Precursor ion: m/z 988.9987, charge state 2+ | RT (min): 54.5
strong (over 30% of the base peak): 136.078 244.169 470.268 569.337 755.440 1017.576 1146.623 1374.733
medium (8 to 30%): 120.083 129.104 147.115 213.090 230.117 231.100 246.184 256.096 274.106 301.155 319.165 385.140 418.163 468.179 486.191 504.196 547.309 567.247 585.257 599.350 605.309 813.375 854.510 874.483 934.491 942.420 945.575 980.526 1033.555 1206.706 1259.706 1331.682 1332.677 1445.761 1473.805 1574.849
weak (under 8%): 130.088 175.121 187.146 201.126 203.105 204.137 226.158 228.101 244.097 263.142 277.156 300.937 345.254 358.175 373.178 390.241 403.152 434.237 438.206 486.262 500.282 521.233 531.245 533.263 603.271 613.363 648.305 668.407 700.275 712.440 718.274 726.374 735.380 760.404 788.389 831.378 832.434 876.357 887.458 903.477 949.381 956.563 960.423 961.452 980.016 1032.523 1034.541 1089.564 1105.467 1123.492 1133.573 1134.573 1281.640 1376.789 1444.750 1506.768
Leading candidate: DGTETVDLEYVSVVPEPK - 99%
Formula: C87H137N19O33; Mass error: +10.2 ppm; Intensity explained: 59%; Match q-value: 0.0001; Observed mass: 1975.983 Da; Residues the ladder does not order: D1-T3, P15-E16
Explained peaks: 147.115 is y1+ | 244.169 is y2+ | 470.268 is y4+ | 569.337 is y5+ | 668.407 is y6+ | 755.440 is y7+ | 854.510 is y8+ | 1017.576 is y9+ | 1146.623 is y10+ | 1259.706 is y11+ | 1374.733 is y12+ | 1473.805 is y13+ | 1574.849 is y14+ | 274.106 is b3+ | 403.152 is b4+ | 504.196 is b5+ | 603.271 is b6+ | 831.378 is b8+ | 960.423 is b9+ | 1123.492 is b10+ | 129.104 is y1-H2O+ | 130.088 is y1-NH3+ | 226.158 is y2-H2O+ | 500.282 is y9-H2O++ | 256.096 is b3-H2O+ | 385.140 is b4-H2O+ | 486.191 is b5-H2O+ | 585.257 is b6-H2O+ | 813.375 is b8-H2O+ | 942.420 is b9-H2O+ | 201.126 is int(TV) | 203.105 is int(TE-CO) | 213.090 is int(TE-H2O) | 231.100 is int(TE) | 263.142 is int(YV) | 521.233 is int(DLEY) | 136.078 is Imm-Y

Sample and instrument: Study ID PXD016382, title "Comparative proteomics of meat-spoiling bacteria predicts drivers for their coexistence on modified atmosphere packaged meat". Conditions of this sample: material: bacterial cells; medium: meat simulation medium; time: exponential growth phase. Enzyme: trypsin. Spectra from Q Exactive HF-X, fragmentation method HCD.